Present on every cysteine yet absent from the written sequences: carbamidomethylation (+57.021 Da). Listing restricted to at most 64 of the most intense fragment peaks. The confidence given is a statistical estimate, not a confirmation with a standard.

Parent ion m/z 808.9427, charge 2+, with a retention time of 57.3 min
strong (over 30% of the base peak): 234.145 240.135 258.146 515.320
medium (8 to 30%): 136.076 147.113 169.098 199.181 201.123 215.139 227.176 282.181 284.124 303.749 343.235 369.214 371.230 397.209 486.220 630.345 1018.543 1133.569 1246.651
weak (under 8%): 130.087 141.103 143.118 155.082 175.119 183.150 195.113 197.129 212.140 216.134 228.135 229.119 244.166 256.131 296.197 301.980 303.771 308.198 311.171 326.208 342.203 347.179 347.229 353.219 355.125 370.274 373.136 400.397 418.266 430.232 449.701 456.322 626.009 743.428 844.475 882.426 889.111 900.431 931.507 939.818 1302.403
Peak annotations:
m/z 130.09: y1-NH3+
m/z 141.10: internal PA-CO
m/z 147.11: y1+
m/z 169.10: internal PA
m/z 197.13: internal TI-H2O
m/z 199.18: internal LL-CO
m/z 201.12: internal SL
m/z 215.14: internal TI
m/z 216.13: y2-H2O+
m/z 227.18: internal LL
m/z 229.12: internal ID
m/z 234.15: y2+
m/z 240.14: b3-H2O+
m/z 258.15: b3+
m/z 282.18: internal PAI
m/z 284.12: internal DPA
m/z 342.20: internal LID
m/z 343.24: a4+
m/z 347.23: y3+
m/z 353.22: b4-H2O+
m/z 369.21: internal PAIS
m/z 371.23: b4+
m/z 397.21: internal IDPA
m/z 418.27: y4+
m/z 515.32: y5+
m/z 630.35: y6+
m/z 743.43: y7+
m/z 844.48: y8+
m/z 931.51: y9+
m/z 1018.54: y10+
m/z 1133.57: y11+
m/z 1246.65: y12+
Best match: GSLLIDSSTIDPAISK
Chance of being right: 99%
PTMs: none | Elemental formula: C70H121N17O26 | Calculated mass: 1615.8669 Da | Explained intensity: 82% | Protein: 3-hydroxyisobutyrate dehydrogenase (HIBADH, F6XXT9) | Position in protein: 208-223

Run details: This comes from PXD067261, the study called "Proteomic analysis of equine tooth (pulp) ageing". The sample material stems from Equus caballus. Cleaved with trypsin. The measurements were made on Q Exactive HF.